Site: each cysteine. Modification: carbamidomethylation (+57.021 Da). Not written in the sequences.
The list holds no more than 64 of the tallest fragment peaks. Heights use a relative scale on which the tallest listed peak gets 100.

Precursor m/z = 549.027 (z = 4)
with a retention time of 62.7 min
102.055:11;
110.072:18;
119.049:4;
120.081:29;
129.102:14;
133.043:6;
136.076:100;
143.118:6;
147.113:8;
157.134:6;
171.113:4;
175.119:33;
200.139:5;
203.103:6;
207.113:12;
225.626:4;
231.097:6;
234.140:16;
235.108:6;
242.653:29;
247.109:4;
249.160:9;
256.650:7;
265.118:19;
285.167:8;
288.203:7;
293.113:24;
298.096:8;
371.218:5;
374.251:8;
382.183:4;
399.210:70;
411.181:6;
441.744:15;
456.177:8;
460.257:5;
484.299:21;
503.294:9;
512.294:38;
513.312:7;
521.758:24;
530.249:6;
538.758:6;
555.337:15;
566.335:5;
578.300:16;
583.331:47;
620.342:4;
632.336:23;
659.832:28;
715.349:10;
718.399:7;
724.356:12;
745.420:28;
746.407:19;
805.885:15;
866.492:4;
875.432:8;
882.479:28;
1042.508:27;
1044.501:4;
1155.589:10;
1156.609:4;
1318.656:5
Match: RQNIAYEYLCHLEEAKR
ID confidence: confident, 99%
Next best: none found
Share of listed intensity explained: 77% | Organism: Homo sapiens | Order not fixed by the main ion series: R1-Q2, A15-K16
Annotation: imm(E) (102.055), imm(H) (110.072), imm(C(cam)) (133.043), imm(Y) (136.076), y1 (175.119), int AK (200.139), int AY-CO (207.113), int AY (235.108), b4^2 (256.650), int YE-CO (265.118), b2 (285.167), int YE (293.113), int CH (298.096), a3 (371.218), y3 (374.251), b3-NH3 (382.183), b3 (399.210), int LCH (411.181), y7^2 (441.744), int YEY (456.177), a4 (484.299), y4 (503.294), b4 (512.294), y8^2 (521.758), a5 (555.337), y9^2 (578.300), b5 (583.331), y5 (632.336), y10^2 (659.832), y11-H2O^2 (715.349), y11^2 (724.356), y6 (745.420), y12^2 (805.885), b7 (875.432), y7 (882.479), y8 (1042.508), y9 (1155.589), y10 (1318.656)

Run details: The origin of the sample is Homo sapiens. Experimental condition: material: liver tissue; method: LC-MS/MS, Q Exactive HF. The peptides result from digestion with trypsin. Fragmentation = HCD.